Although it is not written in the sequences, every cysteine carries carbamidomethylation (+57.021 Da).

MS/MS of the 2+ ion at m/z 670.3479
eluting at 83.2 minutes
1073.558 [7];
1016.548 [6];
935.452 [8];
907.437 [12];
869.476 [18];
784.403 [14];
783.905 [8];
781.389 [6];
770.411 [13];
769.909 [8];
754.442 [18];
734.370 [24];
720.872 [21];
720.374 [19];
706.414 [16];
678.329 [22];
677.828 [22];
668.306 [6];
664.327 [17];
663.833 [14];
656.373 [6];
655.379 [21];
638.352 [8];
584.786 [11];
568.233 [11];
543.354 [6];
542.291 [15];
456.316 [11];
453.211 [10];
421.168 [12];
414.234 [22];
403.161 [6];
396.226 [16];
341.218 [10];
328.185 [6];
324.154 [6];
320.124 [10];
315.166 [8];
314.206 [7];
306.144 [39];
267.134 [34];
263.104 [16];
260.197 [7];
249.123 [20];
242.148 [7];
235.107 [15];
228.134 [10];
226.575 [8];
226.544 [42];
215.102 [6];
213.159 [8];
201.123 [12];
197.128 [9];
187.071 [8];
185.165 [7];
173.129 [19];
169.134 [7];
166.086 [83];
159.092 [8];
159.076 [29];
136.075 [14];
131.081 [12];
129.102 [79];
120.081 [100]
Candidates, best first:
* GEKVQLVDFGTF, 0.99
Mods: none
Precursor mass error: -0.5 ppm
Explained intensity: 54%
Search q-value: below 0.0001
Observed mass: 1338.681 Da
Peptide ends: one end was not made by the enzyme
Residues whose order the peaks leave open: G1-E2
Assigned peaks: {"120.081": "immonium F", "159.076": "a2+", "166.086": "y1+", "185.165": "int. LV-CO", "187.071": "b2+", "213.159": "int. LV", "215.102": "int. VD", "228.134": "int. VQ", "235.107": "int. DF-CO", "242.148": "int. QL", "249.123": "y2-H2O+", "263.104": "int. DF", "267.134": "y2+", "306.144": "y3-H2O+", "315.166": "b3+", "320.124": "int. DFG", "324.154": "y3+", "328.185": "int. LVD", "341.218": "int. VQL", "396.226": "b4-H2O+", "414.234": "b4+", "421.168": "int. DFGT", "453.211": "y4-H2O+", "542.291": "b5+", "568.233": "y5-H2O+", "638.352": "b6-NH3+", "655.379": "b6+", "754.442": "b7+", "869.476": "b8+", "1016.548": "b9+", "1073.558": "b10+"}

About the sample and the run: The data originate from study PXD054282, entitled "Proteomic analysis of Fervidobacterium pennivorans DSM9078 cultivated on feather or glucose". Sample origin: Fervidobacterium pennivorans DSM 9078. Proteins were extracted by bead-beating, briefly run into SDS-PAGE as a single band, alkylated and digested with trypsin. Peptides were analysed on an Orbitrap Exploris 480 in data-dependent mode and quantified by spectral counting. Recorded for this sample: strain: DSM 9078; genome: CP003260. Protease used: trypsin. These spectra were measured on Orbitrap Exploris 480.